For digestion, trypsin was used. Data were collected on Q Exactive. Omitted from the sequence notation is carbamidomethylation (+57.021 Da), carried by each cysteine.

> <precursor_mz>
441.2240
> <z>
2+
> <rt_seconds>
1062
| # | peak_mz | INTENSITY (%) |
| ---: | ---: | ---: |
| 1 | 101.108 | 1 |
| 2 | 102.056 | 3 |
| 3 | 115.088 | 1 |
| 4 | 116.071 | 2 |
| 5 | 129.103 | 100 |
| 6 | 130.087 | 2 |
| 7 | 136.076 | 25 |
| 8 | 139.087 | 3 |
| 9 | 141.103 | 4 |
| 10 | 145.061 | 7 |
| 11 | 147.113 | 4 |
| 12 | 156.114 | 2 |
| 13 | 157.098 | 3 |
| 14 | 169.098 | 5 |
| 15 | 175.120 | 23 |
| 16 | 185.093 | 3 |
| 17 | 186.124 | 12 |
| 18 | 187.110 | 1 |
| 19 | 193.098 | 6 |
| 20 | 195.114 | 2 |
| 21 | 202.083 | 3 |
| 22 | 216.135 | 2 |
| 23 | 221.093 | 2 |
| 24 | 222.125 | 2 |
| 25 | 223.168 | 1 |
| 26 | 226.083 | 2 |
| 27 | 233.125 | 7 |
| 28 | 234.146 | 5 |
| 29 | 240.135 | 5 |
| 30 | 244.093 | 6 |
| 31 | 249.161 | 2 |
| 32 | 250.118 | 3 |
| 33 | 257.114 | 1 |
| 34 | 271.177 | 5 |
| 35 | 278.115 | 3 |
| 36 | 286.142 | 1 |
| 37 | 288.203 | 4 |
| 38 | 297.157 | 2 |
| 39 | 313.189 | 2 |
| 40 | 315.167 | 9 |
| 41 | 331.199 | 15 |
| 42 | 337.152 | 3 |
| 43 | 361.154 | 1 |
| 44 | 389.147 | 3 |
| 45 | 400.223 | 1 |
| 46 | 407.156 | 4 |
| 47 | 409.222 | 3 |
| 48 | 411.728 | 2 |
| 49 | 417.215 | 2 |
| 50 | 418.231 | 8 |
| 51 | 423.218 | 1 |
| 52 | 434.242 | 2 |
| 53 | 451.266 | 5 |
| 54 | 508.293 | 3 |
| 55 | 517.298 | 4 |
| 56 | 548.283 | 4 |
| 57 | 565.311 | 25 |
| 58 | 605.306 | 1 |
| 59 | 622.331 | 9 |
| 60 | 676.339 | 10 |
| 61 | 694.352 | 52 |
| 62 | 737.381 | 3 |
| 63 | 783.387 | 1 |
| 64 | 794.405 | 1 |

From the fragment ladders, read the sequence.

The precursor m/z of 441.2240 at charge 2+ translates to a neutral mass of 880.433 Da.

y ladder as read from the C-terminus, with water plus a proton (19.018) as the base:
y1 147.113: +128.095 = K
y2 234.146: +87.033 = S
y3 331.199: +97.053 = P
y4 418.231: +87.032 = S
y5 517.298: +99.067 = V
y7 737.381: +220.083 = tentatively G + Y, order unknown
y8 794.405: +57.024 = G
Beyond the last y ion, up to the whole peptide (MH+): 87.04 = S

From the N-terminus, the b series, with one proton (1.007) as its origin:
b2 145.061: +144.054 = tentatively G + S, order unknown
b3 202.083: +57.022 = G

From b 202.083, y 517.298 and the neutral mass: 163.07 = Y

The matched peptide is SGGYVSPSK, calculated mass 880.429 Da.

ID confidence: 0.99
Marked peaks: 101.108 (Imm-K); 129.103 (y1-H2O); 130.087 (y1-NH3); 136.076 (Imm-Y); 145.061 (b2); 147.113 (y1); 202.083 (b3); 216.135 (y2-H2O); 234.146 (y2); 313.189 (y3-H2O); 331.199 (y3); 400.223 (y4-H2O); 418.231 (y4); 517.298 (y5); 737.381 (y7); 794.405 (y8)
Probably mixed in: GKENYLR, charge 2, m/z 440.24; its peaks: 175.120 (y1); 186.124 (b2); 288.203 (y2); 315.167 (b3); 451.266 (y3); 565.311 (y4); 694.352 (y5)